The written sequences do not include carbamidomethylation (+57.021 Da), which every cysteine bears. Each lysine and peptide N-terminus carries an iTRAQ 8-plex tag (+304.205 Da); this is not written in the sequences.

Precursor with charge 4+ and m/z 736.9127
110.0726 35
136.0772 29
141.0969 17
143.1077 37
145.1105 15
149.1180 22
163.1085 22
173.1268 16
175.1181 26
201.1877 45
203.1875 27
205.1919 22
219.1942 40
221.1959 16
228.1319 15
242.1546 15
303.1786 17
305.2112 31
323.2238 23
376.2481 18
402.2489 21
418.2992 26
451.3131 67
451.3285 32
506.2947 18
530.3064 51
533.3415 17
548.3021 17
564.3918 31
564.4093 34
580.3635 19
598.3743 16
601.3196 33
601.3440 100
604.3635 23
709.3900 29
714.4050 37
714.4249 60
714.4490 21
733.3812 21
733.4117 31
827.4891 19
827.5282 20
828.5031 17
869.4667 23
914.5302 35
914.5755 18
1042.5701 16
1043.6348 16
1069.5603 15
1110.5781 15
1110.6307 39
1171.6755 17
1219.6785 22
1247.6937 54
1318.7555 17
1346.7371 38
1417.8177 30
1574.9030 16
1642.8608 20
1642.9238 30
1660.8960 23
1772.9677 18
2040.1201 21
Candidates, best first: {"AEVQHQLHVAVGSLQESILAQVQR": "confident"}
Modifications: only the fixed ones
Elemental formula: C121[13C]7H214N39[15N]O39
Monoisotopic mass: 2943.6197 Da
Precursor error: +0.7 ppm
Share of listed intensity explained: 43%
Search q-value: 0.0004
Source protein: Enhancer of mRNA-decapping protein 4 (EDC4, A0ABI7W8D3)
Location: 1240-1263
Species: Felis catus
Order not shown by the fragments: E2-V3, Q4-H5, Q6-L7, G12-S13, L14-E16, S17-I18
Peaks accounted for: 110.0726: imm. H; 175.1181: y1; 303.1786: y2; 305.2112: cleaved tag; 376.2481: b1; 402.2489: y3; 506.2947: b11+++; 530.3064: y4; 601.3440: y5; 604.3635: b3; 709.3900: b10++; 714.4050: b4-H2O; 714.4249: y6; 869.4667: b5; 914.5302: y8; 1110.6307: b7; 1219.6785: a8; 1247.6937: b8; 1318.7555: a9; 1346.7371: b9; 1642.9238: b13-H2O; 1660.8960: b13

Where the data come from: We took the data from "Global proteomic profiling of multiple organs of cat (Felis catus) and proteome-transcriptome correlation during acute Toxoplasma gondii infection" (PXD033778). Organism: Felis catus. The sample: time: 7 days post-infection. Proteins were subjected to digestion with trypsin. Measurements were performed with TripleTOF 5600 as the instrument.